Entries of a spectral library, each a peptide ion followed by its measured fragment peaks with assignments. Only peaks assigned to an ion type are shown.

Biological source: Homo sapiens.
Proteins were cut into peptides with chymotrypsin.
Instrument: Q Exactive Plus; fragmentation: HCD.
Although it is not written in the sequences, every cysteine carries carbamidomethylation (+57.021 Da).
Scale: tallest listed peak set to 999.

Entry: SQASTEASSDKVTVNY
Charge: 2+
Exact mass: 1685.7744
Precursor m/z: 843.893
  Peak m/z     Height Annotation
    101.07         66     imm(Q)
    136.08        279     imm(Y)
    182.08        166         y1
    199.07        102     b2-NH3
    201.09         71 EA internal
    201.12         87 VT internal
    214.12        108 VN internal
    216.10        999         b2
    270.11         72     b3-NH3
    279.10        363     y2-NH3
    287.13        471         b3
    296.12        490         y2
    356.16         67     b4-H2O
    374.17         77         b4
    637.79         82 b13-H2O^2+
    657.28         76     b7-H2O
   1012.50        176         y9
   1083.53        168        y10
   1191.55        166        b12
   1212.59        108        y11
   1274.57         71    b13-H2O
   1292.60        154        b13
   1391.68        146        b14
   1471.68        106        y14
P(correct): 0.99

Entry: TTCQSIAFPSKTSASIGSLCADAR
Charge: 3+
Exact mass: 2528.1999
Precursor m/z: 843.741
  Peak m/z     Height Annotation
    120.08         75     imm(F)
    133.04        275 imm(C(cam))
    171.08         57 TS-H2O internal
    173.13         74 SI-CO internal
    175.11        113         a2
    175.12         55         y1
    185.09         58     b2-H2O
    189.09         57 TS internal
    201.12         62 SI internal
    203.10        137         b2
    246.16        477         y2
    272.16         72 SIA internal
    289.10        238 CQ internal
    313.19        231 PSK internal
    345.12         90     b3-H2O
    358.12         70 CQS-H2O internal
    376.13         85 CQS internal
    390.14         64 TCQ internal
    414.24         57 PSKT internal
    432.22         66         y4
    491.19         64         b4
    578.22         57         b5
    592.25        248         y5
    673.29         55     b6-H2O
    705.33        131         y6
    792.37        222         y7
    801.90         69 y16-H2O^2+
    810.90        615     y16^2+
    849.39        999         y8
    884.44        226     y17^2+
    891.40         57     b8-H2O
    919.95        216     y18^2+
    962.47        187         y9
    976.50        122     y19^2+
   1020.02        234     y20^2+
   1049.50        307        y10
   1075.52         77 y21-NH3^2+
   1084.04         80     y21^2+
   1120.54        157        y11
   1164.06        130     y22^2+
   1207.57        165        y12
   1308.62        197        y13
   1620.80        114        y16
P(correct): 0.99

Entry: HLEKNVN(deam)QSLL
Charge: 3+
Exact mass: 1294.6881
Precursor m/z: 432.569
  Peak m/z     Height Annotation
    101.07         85     imm(Q)
    110.07        533     imm(H)
    132.10        999         y1
    223.16        204         a2
    245.19        100         y2
    251.15        320         b2
    361.20         52      b6^2+
    362.18         85     b3-H2O
    380.19         70         b3
    409.71        132  b7-H2O^2+
    418.72        119      b7^2+
    482.75        123      b8^2+
    517.26        170  b9-H2O^2+
    526.26        168      b9^2+
    721.40         87         b6
P(correct): 0.95

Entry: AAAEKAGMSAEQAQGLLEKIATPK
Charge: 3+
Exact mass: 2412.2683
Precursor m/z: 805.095
  Peak m/z     Height Annotation
    101.07        283     imm(Q)
    102.06        123     imm(E)
    115.09        228         a2
    129.10        679     y1-H2O
    143.08        405         b2
    147.11        130         y1
    200.10        102 QA internal
    201.09        244 AE internal
    214.12        341         b3
    226.15        194     y2-H2O
    240.13        254 EK-H2O internal
    244.17        999         y2
    258.14         88 EK internal
    315.17        123         a4
    343.16        289         b4
    345.21        259         y3
    398.24        112     y4-H2O
    414.27         77 KIAT internal
    416.25        103         y4
    471.26        139         b5
    509.24        142     b11^2+
    524.28        105     b6-H2O
    529.33        109         y5
    535.33        147     y10^2+
    542.29        334         b6
    573.26        182     b12^2+
    608.78        130     b13^2+
    634.88        119     y12^2+
    657.43        159         y6
    701.32        171     b15^2+
    730.36        171         b8
    757.74         78     y22^3+
    786.47        241         y7
    799.09        168 parent-H2O^3+
    799.43        359 parent-NH3^3+
    817.38         99         b9
    842.47        110     y16^2+
    888.42        190        b10
    899.56        347         y8
    936.50        322     y18^2+
    963.51         82 y19-NH3^2+
    972.01        327     y19^2+
   1012.64        123         y9
   1017.46        310        b11
   1036.06        183     y20^2+
   1069.66        575        y10
   1145.52        111        b12
   1197.72        252        y11
   1216.56        126        b13
   1268.76        204        y12
P(correct): 0.99

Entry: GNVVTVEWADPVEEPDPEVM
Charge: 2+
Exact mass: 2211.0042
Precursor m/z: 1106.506
  Peak m/z     Height Annotation
    150.06        152         y1
    169.13         79 PV-CO internal
    172.07        341         b2
    197.13         74 PV internal
    199.11        210 EP-CO internal
    201.12        117 VT internal
    213.09        248 DP internal
    227.10        999 EP internal
    243.14        123         a3
    249.13        295         y2
    271.14        701         b3
    326.17        794 PVE internal
    342.13        162 EPD internal
    342.21        101         a4
    370.21        236         b4
    439.18        516 EPDP internal
    441.20        162 DPVE internal
    453.24        394     b5-H2O
    454.23        164     b5-NH3
    455.21        296 PVEE internal
    457.21         90     y4-H2O
    471.25        194         b5
    475.22        902         y4
    538.25        473 PDPEV internal
    552.32        310     b6-H2O
    570.32        165         b6
    667.29        381 PVEEPD internal
    669.29         75     y6-H2O
    681.36        133     b7-H2O
    682.34        120     b7-NH3
    687.30        881         y6
    699.37        139         b7
    816.34        133         y7
    867.43         85     b8-H2O
    868.42         87     b8-NH3
    885.45        117         b8
   1071.51         80        b10
   1141.51        227        y10
P(correct): 0.99